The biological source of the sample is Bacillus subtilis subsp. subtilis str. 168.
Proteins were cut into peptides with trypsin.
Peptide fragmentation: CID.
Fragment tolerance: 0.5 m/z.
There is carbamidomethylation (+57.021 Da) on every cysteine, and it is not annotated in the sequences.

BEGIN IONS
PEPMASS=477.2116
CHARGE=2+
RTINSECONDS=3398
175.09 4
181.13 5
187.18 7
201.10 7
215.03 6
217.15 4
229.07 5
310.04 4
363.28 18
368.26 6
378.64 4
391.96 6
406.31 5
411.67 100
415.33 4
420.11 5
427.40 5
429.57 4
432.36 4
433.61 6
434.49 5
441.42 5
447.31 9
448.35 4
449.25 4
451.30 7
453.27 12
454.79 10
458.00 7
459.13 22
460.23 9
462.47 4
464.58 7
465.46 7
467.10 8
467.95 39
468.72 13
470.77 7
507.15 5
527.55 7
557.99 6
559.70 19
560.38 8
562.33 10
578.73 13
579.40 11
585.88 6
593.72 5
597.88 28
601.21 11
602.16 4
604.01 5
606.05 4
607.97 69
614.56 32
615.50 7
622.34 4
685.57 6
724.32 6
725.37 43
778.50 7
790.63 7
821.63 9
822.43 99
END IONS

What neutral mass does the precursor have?
The neutral mass is 952.409 Da, from (m/z − 1.00728) × 2.

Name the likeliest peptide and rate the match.
MPYDNWK (confidence 0.85)

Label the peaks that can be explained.
y3 at 447.31, y4 at 562.33, y5 at 725.37, y5(2+) at 363.28, y6 at 822.43, y6(2+) at 411.67, b2 at 229.07, b4 at 507.15, a2 at 201.10, precursor-18(2+) at 467.95

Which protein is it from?
3-isopropylmalate dehydratase small subunit (leuD, P94568), residues 121 to 127.

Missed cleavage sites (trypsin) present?
It has none.

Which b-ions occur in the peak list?
b2 and b4.